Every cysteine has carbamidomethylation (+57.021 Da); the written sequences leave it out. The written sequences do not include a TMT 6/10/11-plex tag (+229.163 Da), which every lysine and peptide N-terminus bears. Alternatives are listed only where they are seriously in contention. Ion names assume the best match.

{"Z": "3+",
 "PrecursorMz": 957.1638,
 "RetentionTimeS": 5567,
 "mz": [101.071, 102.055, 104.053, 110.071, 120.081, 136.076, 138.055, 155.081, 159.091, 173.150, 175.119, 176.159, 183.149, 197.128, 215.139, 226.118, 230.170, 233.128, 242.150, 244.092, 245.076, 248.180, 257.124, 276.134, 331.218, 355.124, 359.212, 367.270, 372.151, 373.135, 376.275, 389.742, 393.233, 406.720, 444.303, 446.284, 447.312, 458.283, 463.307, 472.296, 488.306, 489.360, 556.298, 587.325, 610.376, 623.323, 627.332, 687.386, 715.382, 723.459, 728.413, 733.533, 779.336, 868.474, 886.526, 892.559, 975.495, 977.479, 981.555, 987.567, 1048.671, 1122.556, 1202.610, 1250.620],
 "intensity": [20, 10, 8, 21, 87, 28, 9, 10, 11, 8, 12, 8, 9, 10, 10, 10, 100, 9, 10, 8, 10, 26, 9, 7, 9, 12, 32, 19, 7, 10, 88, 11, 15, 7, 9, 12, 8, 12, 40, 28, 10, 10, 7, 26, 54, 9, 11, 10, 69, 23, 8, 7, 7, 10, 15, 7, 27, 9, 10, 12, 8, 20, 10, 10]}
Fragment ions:
376.275  y1 +K
463.307  y2 +S
610.376  y3 +F
723.459  y4 +L
886.526  y5 +Y
987.567  y6 +T
359.212  b1 +E
458.283  b2 +V
587.325  b3 +E
715.382  b4 +Q
975.495  b6 +PY
1122.556  b7 +F
1250.620  b8 +Q
446.284  y2-NH3
331.218  a1
687.386  a4
197.128  LT-H2O internal
215.139  LT internal
226.118  QP internal
244.092  QD internal
245.076  DE internal
257.124  QQ internal
276.134  FQ internal
355.124  QDE-H2O internal
372.151  QQD internal
373.135  QDE internal
779.336  PYFQQD internal
101.071  imm. Q
102.055  imm. E
120.081  imm. F
136.076  imm. Y
230.170  tag ion
Sequences that fit:
* EVEQPYFQQDEFLTYLFSK - 99%
Modified residues: only the fixed ones
Chemical formula: C130[13C]8H199N25[15N]2O39
Precursor error: +2.4 ppm
Matched intensity: 69%
Bonds covered: 13 of 18
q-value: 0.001
Organism: Oreochromis niloticus
Observed mass: 2868.470 Da

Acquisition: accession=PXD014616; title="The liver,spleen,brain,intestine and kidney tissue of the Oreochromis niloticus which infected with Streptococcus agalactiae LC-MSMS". Sample: Oreochromis niloticus niloticus. Sample details: fraction: 10. The enzyme used for digestion was trypsin. For these measurements the instrument was Q Exactive and fragmentation was done by HCD.